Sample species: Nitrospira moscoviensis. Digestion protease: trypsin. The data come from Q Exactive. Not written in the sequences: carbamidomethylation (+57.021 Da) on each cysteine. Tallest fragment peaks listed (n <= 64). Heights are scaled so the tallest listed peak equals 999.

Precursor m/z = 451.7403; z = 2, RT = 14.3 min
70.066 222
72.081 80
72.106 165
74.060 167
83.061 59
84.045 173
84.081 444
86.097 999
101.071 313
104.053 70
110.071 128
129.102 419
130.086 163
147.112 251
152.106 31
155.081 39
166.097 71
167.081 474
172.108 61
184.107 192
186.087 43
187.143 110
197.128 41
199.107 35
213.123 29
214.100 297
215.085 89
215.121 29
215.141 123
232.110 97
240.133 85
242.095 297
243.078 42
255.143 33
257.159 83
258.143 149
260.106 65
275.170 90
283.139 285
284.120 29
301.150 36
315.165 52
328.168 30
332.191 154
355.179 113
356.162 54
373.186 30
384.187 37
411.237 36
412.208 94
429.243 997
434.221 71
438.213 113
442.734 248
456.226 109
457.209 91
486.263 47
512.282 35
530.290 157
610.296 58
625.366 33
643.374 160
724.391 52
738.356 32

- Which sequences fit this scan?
  QMLTPGQK (prob. 0.99)

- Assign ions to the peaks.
  147.112 (y1), 275.170 (y2), 332.191 (y3), 429.243 (y4), 530.290 (y5), 643.374 (y6), 260.106 (b2), 373.186 (b3), 129.102 (y1-H2O), 130.086 (y1-NH3), 257.159 (y2-H2O), 258.143 (y2-NH3), 315.165 (y3-NH3), 512.282 (y5-H2O), 625.366 (y6-H2O), 242.095 (b2-H2O), 243.078 (b2-NH3), 355.179 (b3-H2O), 356.162 (b3-NH3), 456.226 (b4-H2O), 457.209 (b4-NH3), 610.296 (b6-H2O), 738.356 (b7-H2O), 101.071 (a1), 232.110 (a2), 442.734 (parent-H2O++), 155.081 (internal PG), 186.087 (internal GQ), 199.107 (internal TP), 283.139 (internal PGQ), 384.187 (internal TPGQ), 70.066 (Imm-P), 74.060 (Imm-T), 84.045 (Imm-Q-NH3), 84.081 (Imm-K-NH3), 86.097 (Imm-L/I), 104.053 (Imm-M)

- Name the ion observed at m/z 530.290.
  The peak at m/z 530.290 is the ion y5, which here means the last 5 residues (TPGQK), charge 1+.

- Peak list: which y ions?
  y1, y2, y3, y4, y5 and y6.

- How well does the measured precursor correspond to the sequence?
  From the calculated m/z, 451.7418, an error of -3.4 ppm follows.

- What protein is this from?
  Uncharacterized protein (NITMOv2_2395, A0A0K2GCX7), residues 89 to 96.